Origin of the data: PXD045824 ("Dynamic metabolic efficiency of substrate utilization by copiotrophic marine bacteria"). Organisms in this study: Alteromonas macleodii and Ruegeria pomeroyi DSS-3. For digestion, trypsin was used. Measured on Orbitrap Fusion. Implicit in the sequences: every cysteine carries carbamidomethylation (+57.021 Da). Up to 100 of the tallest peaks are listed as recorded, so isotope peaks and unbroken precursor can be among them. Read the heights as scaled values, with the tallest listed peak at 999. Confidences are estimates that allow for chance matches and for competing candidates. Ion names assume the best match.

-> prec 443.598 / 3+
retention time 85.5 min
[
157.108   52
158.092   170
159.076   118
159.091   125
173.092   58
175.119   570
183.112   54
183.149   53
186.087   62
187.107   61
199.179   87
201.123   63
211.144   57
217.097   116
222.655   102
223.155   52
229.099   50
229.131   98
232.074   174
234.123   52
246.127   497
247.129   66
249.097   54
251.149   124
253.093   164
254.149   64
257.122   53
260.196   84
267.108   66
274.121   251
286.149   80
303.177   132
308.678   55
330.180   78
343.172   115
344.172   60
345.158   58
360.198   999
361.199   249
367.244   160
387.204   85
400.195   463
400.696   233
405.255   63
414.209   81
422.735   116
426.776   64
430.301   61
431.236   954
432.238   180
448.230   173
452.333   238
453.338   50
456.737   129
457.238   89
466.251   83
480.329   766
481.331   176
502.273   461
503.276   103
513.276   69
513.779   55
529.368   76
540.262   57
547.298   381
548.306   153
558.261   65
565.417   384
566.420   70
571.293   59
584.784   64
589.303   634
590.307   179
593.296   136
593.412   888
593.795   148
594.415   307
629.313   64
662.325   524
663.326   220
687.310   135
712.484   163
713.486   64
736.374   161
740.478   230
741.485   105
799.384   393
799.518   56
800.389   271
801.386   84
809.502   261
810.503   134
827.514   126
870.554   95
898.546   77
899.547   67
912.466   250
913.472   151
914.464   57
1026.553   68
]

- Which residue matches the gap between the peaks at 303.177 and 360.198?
  The difference is 57.021, which corresponds to glycine (G), residue mass 57.021.

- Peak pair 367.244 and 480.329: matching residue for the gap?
  The residue matching the gap of 113.085 is leucine or isoleucine (L/I), residue mass 113.084.

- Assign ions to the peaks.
  175.119: y1 +R
303.177: y3 +GA
360.198: y4 +G
431.236: y5 +A
502.273: y6 +A
589.303: y7 +S
736.374: y8 +F
367.244: b3 +RPL
480.329: b4 +I
593.412: b5 +L
740.478: b6 +F
827.514: b7 +S
898.546: b8 +A
157.108: y1-H2O
158.092: y1-NH3
229.131: y2-NH3
286.149: y3-NH3
343.172: y4-NH3
414.209: y5-NH3
571.293: y7-H2O
809.502: b7-H2O
405.255: b7-H2O(2+)
452.333: a4
565.417: a5
712.484: a6
799.518: a7
870.554: a8
159.076: SA internal
183.149: PL-CO internal
186.087: AGG internal
211.144: PL internal
257.122: AAGG internal
344.172: y4-NH3+i
432.238: y5+i
453.338: a4+i
481.331: b4+i
503.276: y6+i
566.420: a5+i
590.307: y7+i
594.415: b5+i
713.486: a6+i
741.485: b6+i
810.503: b7-H2O+i
899.547: b8+i

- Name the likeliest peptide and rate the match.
  RPLILFSAAGGAR (0.99)
Apparently also in the isolation window: AACLLHDVSWR (3+, m/z 443.22): y2 361.199, y3 448.230, y4 547.298, y5 662.325, y6 799.384, y7 912.466